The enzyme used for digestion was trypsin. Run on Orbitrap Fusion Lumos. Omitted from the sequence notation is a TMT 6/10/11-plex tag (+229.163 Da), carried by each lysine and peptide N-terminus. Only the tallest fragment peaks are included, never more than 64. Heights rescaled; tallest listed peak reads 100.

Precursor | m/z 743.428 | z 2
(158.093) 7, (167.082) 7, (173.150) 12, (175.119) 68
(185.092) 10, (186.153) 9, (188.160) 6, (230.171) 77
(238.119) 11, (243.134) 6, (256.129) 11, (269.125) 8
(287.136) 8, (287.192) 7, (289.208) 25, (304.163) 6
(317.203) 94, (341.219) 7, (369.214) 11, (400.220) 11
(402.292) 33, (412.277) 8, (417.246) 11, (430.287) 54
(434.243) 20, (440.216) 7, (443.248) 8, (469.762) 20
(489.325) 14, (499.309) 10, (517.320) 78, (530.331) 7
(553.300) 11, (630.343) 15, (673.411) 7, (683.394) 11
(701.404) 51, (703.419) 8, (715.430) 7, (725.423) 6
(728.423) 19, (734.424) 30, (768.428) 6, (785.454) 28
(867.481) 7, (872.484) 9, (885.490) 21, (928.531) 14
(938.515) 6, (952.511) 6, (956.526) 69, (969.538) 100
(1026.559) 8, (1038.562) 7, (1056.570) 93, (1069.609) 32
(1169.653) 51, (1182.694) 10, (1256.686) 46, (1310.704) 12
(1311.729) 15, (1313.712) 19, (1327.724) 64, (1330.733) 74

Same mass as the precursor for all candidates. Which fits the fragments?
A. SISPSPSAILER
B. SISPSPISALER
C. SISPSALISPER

Answer A: SISPSPSAILER.

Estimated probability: 99%
Assigned peaks: y1 (175.12) | y2 (304.16) | y3 (417.25) | y4 (530.33) | y7 (785.45) | y8 (872.48) | y9 (969.54) | y10 (1056.57) | y11 (1169.65) | b1 (317.20) | b2 (430.29) | b3 (517.32) | b5 (701.40) | b7 (885.49) | b8 (956.53) | b9 (1069.61) | b10 (1182.69) | b11 (1311.73) | y1-NH3 (158.09) | y2-NH3 (287.14) | y3-NH3 (400.22) | y7-NH3 (768.43) | y9-NH3 (952.51) | y10-H2O (1038.56) | b2-H2O (412.28) | b3-H2O (499.31) | b5-H2O (683.39) | b7-H2O (867.48) | b8-H2O (938.52) | a1 (289.21) | a2 (402.29) | a3 (489.33) | a5 (673.41) | a8 (928.53) | parent-H2O++ (734.42) | int(SP-H2O) (167.08) | int(SP) (185.09) | int(PSA-H2O) (238.12) | int(LE) (243.13) | int(PSA) (256.13) | int(PSAI) (369.21) | int(PSPSA) (440.22) | int(PSPSAI) (553.30) | whole tag (230.17)